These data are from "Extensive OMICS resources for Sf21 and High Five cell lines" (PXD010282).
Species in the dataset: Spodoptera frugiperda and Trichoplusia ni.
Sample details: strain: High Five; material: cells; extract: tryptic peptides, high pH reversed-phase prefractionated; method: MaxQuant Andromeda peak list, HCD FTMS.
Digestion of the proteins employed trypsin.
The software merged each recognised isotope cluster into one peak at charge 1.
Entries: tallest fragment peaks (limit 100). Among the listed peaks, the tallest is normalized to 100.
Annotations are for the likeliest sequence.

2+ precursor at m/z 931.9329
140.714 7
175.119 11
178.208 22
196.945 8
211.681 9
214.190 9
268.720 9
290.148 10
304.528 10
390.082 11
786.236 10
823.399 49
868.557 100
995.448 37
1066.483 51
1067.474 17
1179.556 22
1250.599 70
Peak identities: 175.119 -> y1 +R | 290.148 -> y2 +D | 823.399 -> y7 | 995.448 -> y9 +GD | 1066.483 -> y10 +A | 1179.556 -> y11 +I | 1250.599 -> y12 +A
ID: YANTYAIAGDGFSIEDR (fairly confident)
Modified residues: none
Molecular formula: C82H119N21O29
Monoisotopic mass: 1861.8483 Da
Mass error: +1.6 ppm
Matched intensity: 54%
Backbone bonds with an ion: 7 of 16
Source protein: Tubulin--tyrosine ligase-like protein 12 (LOC113504841, A0A7E5WS43)
Order not fixed by the main ion series: Y1-Y5, G9-D10, G11-E15